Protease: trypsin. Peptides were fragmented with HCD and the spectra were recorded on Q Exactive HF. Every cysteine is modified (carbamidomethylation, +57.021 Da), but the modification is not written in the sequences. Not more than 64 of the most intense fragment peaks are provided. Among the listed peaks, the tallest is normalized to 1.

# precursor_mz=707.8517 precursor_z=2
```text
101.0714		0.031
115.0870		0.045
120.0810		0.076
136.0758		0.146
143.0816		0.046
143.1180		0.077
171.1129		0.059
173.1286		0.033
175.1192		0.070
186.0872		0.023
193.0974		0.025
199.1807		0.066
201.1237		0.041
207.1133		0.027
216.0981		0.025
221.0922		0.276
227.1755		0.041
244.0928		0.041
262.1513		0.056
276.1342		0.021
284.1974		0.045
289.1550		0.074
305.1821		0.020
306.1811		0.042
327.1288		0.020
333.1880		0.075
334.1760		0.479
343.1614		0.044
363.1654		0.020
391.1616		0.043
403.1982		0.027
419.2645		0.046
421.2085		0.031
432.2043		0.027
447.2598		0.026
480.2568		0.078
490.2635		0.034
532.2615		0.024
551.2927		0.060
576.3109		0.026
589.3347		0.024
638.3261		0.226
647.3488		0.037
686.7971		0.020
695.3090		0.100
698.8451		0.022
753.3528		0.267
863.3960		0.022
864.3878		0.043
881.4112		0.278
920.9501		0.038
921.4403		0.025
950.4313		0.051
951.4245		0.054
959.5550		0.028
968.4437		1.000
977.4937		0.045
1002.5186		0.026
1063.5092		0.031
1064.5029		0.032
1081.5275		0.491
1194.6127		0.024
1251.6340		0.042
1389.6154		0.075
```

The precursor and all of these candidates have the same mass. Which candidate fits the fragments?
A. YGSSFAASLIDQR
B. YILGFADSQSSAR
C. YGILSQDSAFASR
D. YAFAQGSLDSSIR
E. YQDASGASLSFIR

C. How many b and y ions does each candidate match? 4 for A, 5 for B, 15 for C, 2 for D and 2 for E.

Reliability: near certain, 99%
Identified fragments: 101.0714 = immonium Q | 120.0810 = immonium F | 136.0758 = immonium Y | 143.1180 = GI-CO internal | 171.1129 = GI internal | 173.1286 = LS-CO internal | 175.1192 = y1 | 193.0974 = a2 | 199.1807 = IL-CO internal | 201.1237 = LS internal | 216.0981 = SQ internal | 221.0922 = b2 | 227.1755 = IL internal | 244.0928 = QD internal | 262.1513 = y2 | 284.1974 = GIL internal | 306.1811 = a3 | 333.1880 = y3 | 334.1760 = b3 | 419.2645 = a4 | 432.2043 = y8-H2O++ | 447.2598 = b4 | 480.2568 = y4 | 532.2615 = y10-H2O++ | 551.2927 = y5 | 638.3261 = y6 | 698.8451 = precursor-H2O++ | 753.3528 = y7 | 863.3960 = y8-H2O | 864.3878 = y8-NH3 | 881.4112 = y8 | 950.4313 = y9-H2O | 951.4245 = y9-NH3 | 968.4437 = y9 | 1063.5092 = y10-H2O | 1064.5029 = b10-H2O | 1081.5275 = y10 | 1194.6127 = y11 | 1251.6340 = y12